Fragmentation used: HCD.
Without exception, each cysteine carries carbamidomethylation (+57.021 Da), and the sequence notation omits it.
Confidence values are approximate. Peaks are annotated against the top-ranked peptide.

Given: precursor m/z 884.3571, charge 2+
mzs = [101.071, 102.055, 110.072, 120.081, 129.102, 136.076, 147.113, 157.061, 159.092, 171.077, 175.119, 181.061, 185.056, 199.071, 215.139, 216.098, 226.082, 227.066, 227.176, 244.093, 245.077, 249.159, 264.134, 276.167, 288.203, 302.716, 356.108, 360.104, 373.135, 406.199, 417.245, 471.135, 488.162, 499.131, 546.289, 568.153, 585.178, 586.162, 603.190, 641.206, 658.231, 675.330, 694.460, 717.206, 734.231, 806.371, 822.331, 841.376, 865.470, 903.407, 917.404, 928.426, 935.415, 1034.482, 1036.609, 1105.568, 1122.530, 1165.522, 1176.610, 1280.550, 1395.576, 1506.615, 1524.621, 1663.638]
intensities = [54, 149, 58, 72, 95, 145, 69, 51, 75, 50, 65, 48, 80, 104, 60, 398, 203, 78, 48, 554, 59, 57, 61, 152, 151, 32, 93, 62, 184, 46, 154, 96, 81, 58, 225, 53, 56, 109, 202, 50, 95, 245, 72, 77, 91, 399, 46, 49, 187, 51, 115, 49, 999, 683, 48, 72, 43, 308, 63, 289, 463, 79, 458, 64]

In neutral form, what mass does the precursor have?
1766.700 Da = 2 × (m/z − 1.00728).

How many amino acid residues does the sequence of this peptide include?
14 residues.

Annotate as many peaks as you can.
288.203 = y2 +RL, 417.245 = y3 +E, 546.289 = y4 +E, 675.330 = y5 +E, 806.371 = y6 +M, 935.415 = y7 +E, 1034.482 = y8 +V, 1165.522 = y9 +M, 1280.550 = y10 +D, 1395.576 = y11 +D, 1524.621 = y12 +E, 244.093 = b2 +NE, 373.135 = b3 +E, 488.162 = b4 +D, 603.190 = b5 +D, 734.231 = b6 +M, 917.404 = y7-H2O, 1506.615 = y12-H2O, 226.082 = b2-H2O, 227.066 = b2-NH3, 356.108 = b3-NH3, 471.135 = b4-NH3, 585.178 = b5-H2O, 586.162 = b5-NH3, 717.206 = b6-NH3, 216.098 = a2, 245.077 = ED internal, 360.104 = EDD internal, 102.055 = imm E

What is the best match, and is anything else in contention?
1) NEEDDMVEMEEERL (99%)

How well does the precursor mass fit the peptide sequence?
Referenced to the computed m/z of 884.3560, the error is +1.2 ppm.

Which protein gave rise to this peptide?
Nucleobindin-2 (NUCB2, P80303), residues 282 to 295.